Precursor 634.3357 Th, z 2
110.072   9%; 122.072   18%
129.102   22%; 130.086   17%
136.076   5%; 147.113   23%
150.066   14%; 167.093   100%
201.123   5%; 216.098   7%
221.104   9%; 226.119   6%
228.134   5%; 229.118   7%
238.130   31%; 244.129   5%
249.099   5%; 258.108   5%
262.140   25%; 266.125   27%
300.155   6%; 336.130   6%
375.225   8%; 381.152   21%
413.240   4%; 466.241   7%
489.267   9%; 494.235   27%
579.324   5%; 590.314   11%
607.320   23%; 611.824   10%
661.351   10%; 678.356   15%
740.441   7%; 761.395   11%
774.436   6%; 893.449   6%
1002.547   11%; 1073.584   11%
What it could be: {"[Carbamidomethyl]-HADLLATNLDK": "likely", "H[Carbamidomethyl]ADLLATNLDK": "unlikely"}
Positional isomers that this scan does not fully resolve.
Neutral mass: 1266.657 Da
Interpreted peaks under the best match: a1+ = 167.093, a2+ = 238.130, b2+ = 266.125, b4+ = 494.235, y2+ = 262.140, b5+ = 607.320, y1+ = 147.113, y1-H2O+ = 129.102, b3+ = 381.152, y1-NH3+ = 130.086, b6+ = 678.356, y9+ = 1002.547, b7-H2O+ = 761.395, y10+ = 1073.584, y5+ = 590.314, y6+ = 661.351, immonium H = 110.072, y4+ = 489.267, y3+ = 375.225, a4+ = 466.241, internal-TN = 216.098, internal-DL = 229.118, b8+ = 893.449, y7+ = 774.436, internal-ADL = 300.155, internal-DL-CO = 201.123, internal-NL = 228.134, y2-H2O+ = 244.129, a5+ = 579.324, internal-ADLL = 413.240

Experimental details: The biological material was derived from Methylomonas sp. Cell lysate proteins (100 µg) in TEAB reduced with DTT, alkylated with IAA, trypsin-digested, desalted on Oasis HLB; nanoLC on PepMap C18 50 cm, 130 min gradient; Q Exactive Plus positive mode, data-dependent top 12. Experimental condition: strain: DH-1; material: cells; medium: nitrate mineral salts medium with 20% methane. Digestion was done with trypsin. Instrument: Q Exactive Plus; fragmentation: HCD.